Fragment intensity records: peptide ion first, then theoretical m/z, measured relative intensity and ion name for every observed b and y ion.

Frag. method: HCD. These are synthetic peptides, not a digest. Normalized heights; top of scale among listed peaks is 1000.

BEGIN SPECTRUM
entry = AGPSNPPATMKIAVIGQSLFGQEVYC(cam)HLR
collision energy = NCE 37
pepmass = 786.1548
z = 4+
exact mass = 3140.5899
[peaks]
[175.119,393] [y1], [226.119,144] [b3], [288.203,76] [y2], [425.262,173] [y3],
[427.194,122] [b5], [488.737,40] [y7++], [585.293,320] [y4], [654.811,49] [y10++],
[711.353,60] [y11++], [748.356,680] [y5], [847.409,568] [y14++], [847.424,568] [y6],
[976.467,448] [y7], [1104.526,201] [y8], [1161.547,1000] [y9], [1308.615,610] [y10],
[1421.699,135] [y11], [1508.731,125] [y12]
END SPECTRUM

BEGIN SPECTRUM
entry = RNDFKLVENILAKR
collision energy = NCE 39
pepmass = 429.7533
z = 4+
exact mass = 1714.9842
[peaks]
[175.119,556] [y1], [187.629,19] [y3++], [244.171,50] [y4++], [271.151,74] [b2],
[300.713,15] [y5++], [303.214,141] [y2], [331.174,17] [b5++], [357.735,16] [y6++],
[374.251,943] [y3], [386.178,1000] [b3], [387.716,155] [b6++], [422.256,39] [y7++],
[437.251,77] [b7++], [471.790,38] [y8++], [487.335,760] [y4], [501.772,37] [b8++],
[528.332,11] [y9++], [533.247,327] [b4], [558.793,69] [b9++], [592.380,6] [y10++],
[600.419,87] [y5], [615.336,11] [b10++], [661.342,193] [b5], [714.462,113] [y6],
[774.426,48] [b6], [843.505,136] [y7], [873.494,16] [b7], [942.573,38] [y8],
[1002.537,14] [b8], [1055.657,6] [y9], [1116.580,10] [b9]
END SPECTRUM

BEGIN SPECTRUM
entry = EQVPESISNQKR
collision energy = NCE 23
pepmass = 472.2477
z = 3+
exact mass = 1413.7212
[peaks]
[175.119,9] [y1], [258.108,44] [b2], [316.677,8] [y5++], [357.177,15] [b3],
[373.219,10] [y6++], [416.735,23] [y7++], [454.230,5] [b4], [481.257,27] [y8++],
[529.783,1000] [y9++], [579.317,176] [y10++], [632.347,12] [y5], [643.347,7] [y11++],
[832.464,17] [y7]
END SPECTRUM

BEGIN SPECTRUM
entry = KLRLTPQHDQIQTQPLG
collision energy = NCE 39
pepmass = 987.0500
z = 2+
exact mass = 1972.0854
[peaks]
[189.123,229] [y2], [286.176,587] [y3], [398.287,168] [b3], [487.798,199] [b8++],
[511.371,47] [b4], [545.312,1000] [b9++], [609.341,878] [b10++], [612.419,256] [b5],
[665.883,190] [b11++], [709.472,38] [b6], [729.912,176] [b12++], [780.436,36] [b13++],
[837.531,360] [b7], [844.466,72] [b14++], [974.589,164] [b8], [1089.616,438] [b9],
[1217.675,76] [b10]
END SPECTRUM

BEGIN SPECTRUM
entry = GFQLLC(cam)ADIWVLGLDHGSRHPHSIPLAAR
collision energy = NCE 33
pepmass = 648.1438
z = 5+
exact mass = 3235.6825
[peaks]
[175.119,142] [y1], [205.097,173] [b2], [264.169,69] [y5++], [333.156,359] [b3],
[432.756,49] [y8++], [446.240,203] [b4], [481.283,230] [y9++], [512.615,249] [y14+++],
[527.330,296] [y5], [549.812,21] [y10++], [550.957,59] [y15+++], [559.324,131] [b5],
[588.652,57] [y16+++], [607.659,728] [y17+++], [645.354,1000] [y18+++], [671.379,31] [y12++],
[678.377,683] [y19+++], [699.889,140] [y13++], [719.354,23] [b6], [727.446,115] [y7],
[740.403,583] [y20+++], [768.419,368] [y14++], [778.098,145] [y21+++], [790.392,43] [b7],
[816.440,151] [y22+++], [825.932,118] [y15++], [840.119,126] [y23+++], [882.474,57] [y16++],
[893.463,138] [y24+++], [905.419,84] [b8], [910.985,255] [y17++], [961.558,65] [y9],
[967.527,229] [y18++], [1017.061,101] [y19++], [1018.503,79] [b9], [1110.101,56] [y20++]
END SPECTRUM

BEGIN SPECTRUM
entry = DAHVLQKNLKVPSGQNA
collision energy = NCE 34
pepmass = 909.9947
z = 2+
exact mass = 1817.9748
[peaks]
[187.071,19] [b2], [204.098,56] [y2], [324.130,1000] [b3], [332.156,24] [y3],
[389.178,23] [y4], [423.199,525] [b4], [476.210,28] [y5], [536.283,236] [b5],
[573.263,690] [y6], [623.867,40] [b11++], [664.341,123] [b6], [672.331,117] [y7],
[792.436,59] [b7], [800.426,55] [y8], [808.449,24] [b15++], [816.963,25] [y15++],
[906.479,41] [b8], [913.510,20] [y9], [1019.563,99] [b9], [1027.553,34] [y10],
[1147.658,58] [b10], [1155.648,33] [y11], [1246.727,106] [b11], [1283.707,24] [y12],
[1396.791,31] [y13]
END SPECTRUM

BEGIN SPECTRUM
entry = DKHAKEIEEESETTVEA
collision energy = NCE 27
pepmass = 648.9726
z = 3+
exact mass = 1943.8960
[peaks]
[219.098,472] [y2], [244.129,90] [b2], [318.166,82] [y3], [452.225,68] [b4],
[580.320,57] [b5], [605.291,92] [b10++], [713.328,479] [b12++], [763.852,469] [b13++],
[814.376,1000] [b14++], [822.447,102] [b7], [863.910,799] [b15++], [928.431,215] [b16++],
[951.489,56] [b8], [1209.575,64] [b10]
END SPECTRUM

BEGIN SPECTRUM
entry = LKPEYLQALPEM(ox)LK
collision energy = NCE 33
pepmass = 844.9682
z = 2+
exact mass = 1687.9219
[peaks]
[147.113,81] [y1], [242.186,172] [b2], [260.197,68] [y2], [339.239,6] [b3],
[407.232,102] [y3], [468.282,14] [b4], [529.799,6] [y9++], [536.275,31] [y4],
[633.328,1000] [y5], [715.373,28] [b12++], [724.379,365] [y12++], [744.429,21] [b6],
[746.412,238] [y6], [788.426,94] [y13++], [817.449,292] [y7], [872.488,18] [b7],
[943.525,45] [b8], [945.507,194] [y8], [1056.609,54] [b9], [1058.591,156] [y9],
[1221.655,124] [y10], [1282.704,10] [b11], [1350.697,41] [y11], [1429.740,6] [b12],
[1447.750,221] [y12]
END SPECTRUM